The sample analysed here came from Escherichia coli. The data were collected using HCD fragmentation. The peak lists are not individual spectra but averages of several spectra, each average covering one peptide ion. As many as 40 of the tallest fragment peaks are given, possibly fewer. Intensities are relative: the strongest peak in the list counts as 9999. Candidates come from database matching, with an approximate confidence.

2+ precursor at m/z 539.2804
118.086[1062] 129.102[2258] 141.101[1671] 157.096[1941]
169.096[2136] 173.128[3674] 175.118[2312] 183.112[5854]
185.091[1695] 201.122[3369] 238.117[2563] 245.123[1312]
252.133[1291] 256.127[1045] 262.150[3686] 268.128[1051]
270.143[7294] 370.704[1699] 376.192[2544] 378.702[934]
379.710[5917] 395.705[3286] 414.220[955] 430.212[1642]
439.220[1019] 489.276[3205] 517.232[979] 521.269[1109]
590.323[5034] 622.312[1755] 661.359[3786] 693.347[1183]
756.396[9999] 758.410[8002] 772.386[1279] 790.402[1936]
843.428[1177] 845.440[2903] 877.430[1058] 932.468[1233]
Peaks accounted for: 758.410 -> y7 | 270.143 -> internal PAT | 379.710 -> y7(2+) | 590.323 -> y5 | 661.359 -> y6 | 262.150 -> y2 | 489.276 -> y4 | 845.440 -> y8 | 238.117 -> internal SPA-H2O | 376.192 -> y3 | 175.118 -> y1 | 169.096 -> internal PA | 157.096 -> internal SP-CO | 370.704 -> y7-H2O(2+) | 185.091 -> internal SP | 141.101 -> internal PA-CO | 245.123 -> y2-NH3 | 252.133 -> internal PAT-H2O | 932.468 -> y9 | 118.086 -> a1 | 256.127 -> internal SPA | 414.220 -> y8-H2O(2+)
Sequence: L(+31.99)SSPATLNSR (confidence 99%)
Modifications: dioxidation on L1; Theoretical neutral mass: 1076.5462 Da; Explained intensity: 59%; Bonds covered: 9 of 9; Residues the ladder does not order: none